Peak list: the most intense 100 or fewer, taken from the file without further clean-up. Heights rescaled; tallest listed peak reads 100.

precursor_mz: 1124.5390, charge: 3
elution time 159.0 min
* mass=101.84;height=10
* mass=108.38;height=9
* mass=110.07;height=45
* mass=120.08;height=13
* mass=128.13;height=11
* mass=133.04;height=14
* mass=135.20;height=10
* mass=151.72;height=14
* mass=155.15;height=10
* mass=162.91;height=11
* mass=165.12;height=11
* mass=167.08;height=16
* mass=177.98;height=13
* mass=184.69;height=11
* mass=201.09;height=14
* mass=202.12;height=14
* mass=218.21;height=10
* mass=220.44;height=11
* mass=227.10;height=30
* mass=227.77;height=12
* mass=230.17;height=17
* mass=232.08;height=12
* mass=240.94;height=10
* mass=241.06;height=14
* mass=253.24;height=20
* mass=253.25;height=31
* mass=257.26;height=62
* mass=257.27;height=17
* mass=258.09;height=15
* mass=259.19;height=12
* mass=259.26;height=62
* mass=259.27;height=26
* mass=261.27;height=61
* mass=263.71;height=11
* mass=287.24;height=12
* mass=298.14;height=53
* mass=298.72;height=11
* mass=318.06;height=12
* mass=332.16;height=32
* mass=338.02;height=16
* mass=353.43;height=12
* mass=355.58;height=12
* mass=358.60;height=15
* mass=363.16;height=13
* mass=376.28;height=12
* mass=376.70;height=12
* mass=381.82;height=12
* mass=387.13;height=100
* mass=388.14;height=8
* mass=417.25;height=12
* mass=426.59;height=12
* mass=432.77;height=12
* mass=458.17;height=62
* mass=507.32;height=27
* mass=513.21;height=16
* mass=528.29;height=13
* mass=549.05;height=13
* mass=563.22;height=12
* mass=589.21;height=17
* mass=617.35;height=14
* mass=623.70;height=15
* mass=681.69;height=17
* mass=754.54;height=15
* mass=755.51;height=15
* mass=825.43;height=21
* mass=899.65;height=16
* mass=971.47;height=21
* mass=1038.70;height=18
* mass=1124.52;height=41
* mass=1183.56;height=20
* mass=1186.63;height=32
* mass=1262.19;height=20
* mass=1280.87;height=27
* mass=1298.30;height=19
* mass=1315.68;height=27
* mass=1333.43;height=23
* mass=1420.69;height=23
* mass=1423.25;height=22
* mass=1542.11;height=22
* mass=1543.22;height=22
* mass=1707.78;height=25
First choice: C(cam)PEAMLQPSFLGMESAGLHETTYNSIMK(tmt), 90%
Modified residues: carbamidomethylation on C1 and a TMT 6/10/11-plex tag on K28
Formula: C143[13C]4H232N35[15N]O46S4
Calculated mass: 3370.5909 Da
Mass error: +1.3 ppm
Explained intensity: 29%
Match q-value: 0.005
Protein: Actin (MGAL_10B092169A, A0A8B6GYR0)
Species: Mytilus galloprovincialis
Precursor neutral mass: 3370.595 Da
Order taken from the database: C1-P2, L6-H19, T21-I26
Assignments: 387.13 [b3] | 458.17 [b4] | 298.14 [internal PEA] | 110.07 [imm(H)] | 1186.63 [y8] | 332.16 [internal PSF] | 1315.68 [y9] | 507.32 [y2] | 589.21 [b5] | 230.17 [whole tag] | 258.09 [b2] | 133.04 [a1] | 120.08 [imm(F)] | 376.28 [y1] | 128.13 [reporter ion] | 388.14 [b3 isotope]

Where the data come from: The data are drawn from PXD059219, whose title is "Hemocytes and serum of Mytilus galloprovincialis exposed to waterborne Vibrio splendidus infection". Derived from Mytilus galloprovincialis. Experimental condition: run type: fraction series; material: hemocytes; tmt mix: 5 control and 5 Vibrio splendidus infected pools; fraction: high pH fraction 5. The peptides come from proteins digested with trypsin. The mass spectrometer used for acquisition was LTQ Orbitrap Elite.